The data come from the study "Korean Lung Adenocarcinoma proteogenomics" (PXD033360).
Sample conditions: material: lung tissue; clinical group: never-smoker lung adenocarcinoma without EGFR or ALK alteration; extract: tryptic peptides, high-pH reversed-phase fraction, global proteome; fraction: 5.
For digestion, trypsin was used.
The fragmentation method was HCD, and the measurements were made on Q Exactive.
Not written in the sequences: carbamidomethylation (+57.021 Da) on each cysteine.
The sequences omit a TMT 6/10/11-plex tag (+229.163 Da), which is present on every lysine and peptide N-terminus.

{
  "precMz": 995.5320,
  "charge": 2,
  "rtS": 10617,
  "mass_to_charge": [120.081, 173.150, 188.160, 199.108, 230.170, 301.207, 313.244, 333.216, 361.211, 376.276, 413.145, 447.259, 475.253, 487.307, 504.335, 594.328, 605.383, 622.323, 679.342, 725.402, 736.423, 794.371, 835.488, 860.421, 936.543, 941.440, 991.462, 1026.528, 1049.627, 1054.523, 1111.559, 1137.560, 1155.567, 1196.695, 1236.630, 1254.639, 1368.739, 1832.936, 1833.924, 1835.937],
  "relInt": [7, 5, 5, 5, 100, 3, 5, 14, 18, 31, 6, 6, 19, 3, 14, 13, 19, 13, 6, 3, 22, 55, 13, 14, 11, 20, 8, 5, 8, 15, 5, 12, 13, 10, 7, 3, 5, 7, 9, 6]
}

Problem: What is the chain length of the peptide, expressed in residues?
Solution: 13 amino acid residues.

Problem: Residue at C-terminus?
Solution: K, that is, lysine.

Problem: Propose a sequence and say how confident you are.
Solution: MNFGDFLTVMTQK
Chance of being right: 99%

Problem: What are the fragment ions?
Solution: 120.081: imm(F); 230.170: tag ion; 333.216: a1; 361.211: b1; 376.276: y1; 447.259: a2; 475.253: b2; 487.307: y2-NH3; 504.335: y2; 594.328: a3; 605.383: y3; 622.323: b3; 679.342: b4; 736.423: y4; 794.371: b5; 835.488: y5; 936.543: y6; 941.440: b6; 1026.528: a7; 1049.627: y7; 1054.523: b7; 1137.560: b8-H2O; 1155.567: b8; 1196.695: y8; 1236.630: b9-H2O; 1254.639: b9; 1368.739: y10

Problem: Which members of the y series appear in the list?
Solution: y1, y2, y3, y4, y5, y6, y7, y8 and y10.